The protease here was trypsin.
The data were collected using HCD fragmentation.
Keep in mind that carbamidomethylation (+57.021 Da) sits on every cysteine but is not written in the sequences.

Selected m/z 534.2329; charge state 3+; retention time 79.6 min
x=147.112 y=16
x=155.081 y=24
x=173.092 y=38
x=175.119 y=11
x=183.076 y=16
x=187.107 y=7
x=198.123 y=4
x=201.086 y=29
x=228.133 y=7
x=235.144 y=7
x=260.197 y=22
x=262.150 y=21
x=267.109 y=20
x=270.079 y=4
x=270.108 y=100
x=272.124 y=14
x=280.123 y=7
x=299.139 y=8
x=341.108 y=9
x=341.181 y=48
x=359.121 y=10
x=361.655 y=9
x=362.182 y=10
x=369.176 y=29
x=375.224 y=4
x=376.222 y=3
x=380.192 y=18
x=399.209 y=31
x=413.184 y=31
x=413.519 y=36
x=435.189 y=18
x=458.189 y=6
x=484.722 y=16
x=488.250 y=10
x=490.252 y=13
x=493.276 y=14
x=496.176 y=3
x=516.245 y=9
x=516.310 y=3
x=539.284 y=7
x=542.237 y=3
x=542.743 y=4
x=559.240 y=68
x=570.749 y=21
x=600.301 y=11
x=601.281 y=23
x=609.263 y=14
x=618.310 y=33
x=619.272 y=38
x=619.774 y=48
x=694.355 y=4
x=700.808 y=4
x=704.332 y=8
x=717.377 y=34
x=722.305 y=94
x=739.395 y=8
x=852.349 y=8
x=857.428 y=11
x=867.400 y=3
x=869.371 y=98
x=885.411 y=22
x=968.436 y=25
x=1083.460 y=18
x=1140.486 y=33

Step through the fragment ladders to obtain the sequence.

The precursor at m/z 534.2329 with charge 3+ has a neutral mass of 1599.677 Da.

Starting from water plus a proton (19.018), the y series reads from the C-terminus:
y1 175.119: +156.101 = R
y2 262.150: +87.031 = S
y3 399.209: +137.059 = H
y4 559.240: +160.031 = C(+57.02)
y5 722.305: +163.065 = Y
y6 869.371: +147.066 = F
y7 968.436: +99.065 = V
y8 1083.460: +115.024 = D
y9 1140.486: +57.026 = G
From the final y ion to the full peptide (MH+): 460.20 = a gap, left open

What the steps support is [460.20 Da]GDVFYCHSR; they leave the rest open.

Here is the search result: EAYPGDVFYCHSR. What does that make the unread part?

The gap of 460.20 is EAYP, calculated 460.196.
Whole peptide: calculated 1599.678 Da, measured 1599.677.

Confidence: confident
Labelled peaks:
270.11	internal PGD
869.37	y6
722.31	y5
559.24	y4
619.77	y10(2+) M+1
619.27	y10(2+)
173.09	a2
413.52	y10(3+) M+1
1140.49	y9
399.21	y3
413.18	y10(3+)
201.09	b2
369.18	internal PGDV
968.44	y7
155.08	internal PG
262.15	y2
570.75	y9(2+)
435.19	y6(2+)
1083.46	y8
183.08	b2-H2O
484.72	y7(2+)
272.12	internal GDV
175.12	y1
361.66	y5(2+)
516.25	internal PGDVF
852.35	y6-NH3
280.12	y4(2+)
542.74	y8(2+) M+1
700.81	y11(2+)
542.24	y8(2+)
Further peaks fit a co-eluting peptide: HEIIDGGYVQDDIK [z=3] - y1 147.11, y2 260.20, b2 267.11, y3 375.22, b3 380.19, y4 490.25, b4 493.28, y5 618.31, y6 717.38, b8 885.41